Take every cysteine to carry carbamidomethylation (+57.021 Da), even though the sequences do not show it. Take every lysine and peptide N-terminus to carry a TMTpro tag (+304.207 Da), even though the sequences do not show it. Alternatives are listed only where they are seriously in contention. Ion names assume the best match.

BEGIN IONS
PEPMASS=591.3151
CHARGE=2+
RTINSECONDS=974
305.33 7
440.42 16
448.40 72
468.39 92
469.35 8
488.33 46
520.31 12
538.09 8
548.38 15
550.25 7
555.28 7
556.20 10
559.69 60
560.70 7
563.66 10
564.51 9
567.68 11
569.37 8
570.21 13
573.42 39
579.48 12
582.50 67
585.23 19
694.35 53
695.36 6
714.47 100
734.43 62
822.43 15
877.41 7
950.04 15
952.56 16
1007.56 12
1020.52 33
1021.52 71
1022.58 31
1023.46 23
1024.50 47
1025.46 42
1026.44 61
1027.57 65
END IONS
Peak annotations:
y4	488.33
y6 +PE	714.47
b1 +Y	468.39
b3 +PE	694.35
b4 +Q	822.43
b6 +QG	1007.56
a1	440.42
precursor-18(2+)	582.50
b1 isotope	469.35
b3 isotope	695.36
Proposed peptide: YPEQQGR - high, 98%
Error: -0.4 ppm
Share of listed intensity explained: 34%
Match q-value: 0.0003
Stretches of unproven order: P2-E3, Q5-G6

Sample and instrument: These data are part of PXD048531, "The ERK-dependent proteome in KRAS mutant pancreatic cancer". The sample material stems from Homo sapiens. Sample details: material: cultured cells; health: pancreatic ductal adenocarcinoma (KRAS mutant); extract: total peptides (global proteome); multiplexed conditions: SCH772984 1 uM vs vehicle (DMSO), 1 h and 24 h; fraction: 8. Protein cleavage by trypsin. Spectra were acquired by CID fragmentation; the instrument was Orbitrap Fusion Lumos. Expect fragment mass errors of up to 0.5 m/z.